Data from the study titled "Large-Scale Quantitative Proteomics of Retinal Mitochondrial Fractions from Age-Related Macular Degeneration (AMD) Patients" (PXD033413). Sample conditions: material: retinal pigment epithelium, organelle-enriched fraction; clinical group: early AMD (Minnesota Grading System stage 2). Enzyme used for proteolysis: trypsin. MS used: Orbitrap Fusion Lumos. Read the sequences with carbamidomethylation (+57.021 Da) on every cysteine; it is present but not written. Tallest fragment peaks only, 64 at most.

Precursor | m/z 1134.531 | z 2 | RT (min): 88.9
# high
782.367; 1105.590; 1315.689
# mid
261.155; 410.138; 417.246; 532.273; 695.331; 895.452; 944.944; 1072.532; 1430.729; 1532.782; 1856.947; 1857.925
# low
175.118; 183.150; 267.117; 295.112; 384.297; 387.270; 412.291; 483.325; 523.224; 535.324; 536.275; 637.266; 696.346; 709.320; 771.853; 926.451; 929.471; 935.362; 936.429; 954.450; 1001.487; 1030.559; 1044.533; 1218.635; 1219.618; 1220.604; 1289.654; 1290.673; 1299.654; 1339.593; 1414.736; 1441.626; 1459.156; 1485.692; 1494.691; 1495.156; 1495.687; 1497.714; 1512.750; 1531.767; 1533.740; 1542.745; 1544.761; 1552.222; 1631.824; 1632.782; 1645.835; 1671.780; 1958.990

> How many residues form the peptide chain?
Residue count: 20.

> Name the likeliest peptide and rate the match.
MYDLNSNNPNPIISYDGVNK
Confidence: firm

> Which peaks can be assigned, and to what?
  261.155 y2
  267.117 a2
  295.112 b2
  410.138 b3
  417.246 y4
  523.224 b4
  532.273 y5
  535.324 internal-PNPII
  637.266 b5
  695.331 y6
  782.367 y7
  895.452 y8
  935.362 b8-NH3
  1105.590 y10
  1219.618 y11
  1299.654 y12-NH3
  1430.729 y13
  1544.761 y14